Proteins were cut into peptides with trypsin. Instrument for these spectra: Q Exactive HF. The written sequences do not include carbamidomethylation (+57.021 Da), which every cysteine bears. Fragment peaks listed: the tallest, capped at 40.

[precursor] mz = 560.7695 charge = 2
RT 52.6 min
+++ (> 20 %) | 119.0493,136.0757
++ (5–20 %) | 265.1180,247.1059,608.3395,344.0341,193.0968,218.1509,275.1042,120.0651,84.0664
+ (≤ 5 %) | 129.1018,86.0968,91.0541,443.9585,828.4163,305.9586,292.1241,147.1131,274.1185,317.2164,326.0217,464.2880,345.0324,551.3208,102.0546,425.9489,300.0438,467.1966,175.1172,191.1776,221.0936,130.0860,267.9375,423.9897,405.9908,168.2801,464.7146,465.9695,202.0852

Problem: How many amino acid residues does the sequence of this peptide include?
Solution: It contains 10 residues.

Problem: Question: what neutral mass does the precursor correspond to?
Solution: From (m/z − 1.00728) × 2 we get 1119.524 Da.

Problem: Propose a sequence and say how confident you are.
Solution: EYGYGSFVAK
Confidence: 99%
Also possible: none

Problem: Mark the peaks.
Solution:
y_1 +K: 147.1131
y_2 +A: 218.1509
y_3 +V: 317.2164
y_4 +F: 464.2880
y_5 +S: 551.3208
y_6 +G: 608.3395
y_8 +GY: 828.4163
y_1-H2O: 129.1018
y_1-NH3: 130.0860
b_2-H2O: 275.1042
a_1: 102.0546
a_2: 265.1180
imm. Y: 136.0757

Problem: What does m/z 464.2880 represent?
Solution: The ion observed at m/z 464.2880 is y_4. It represents the last 4 residues (FVAK), charge 1+.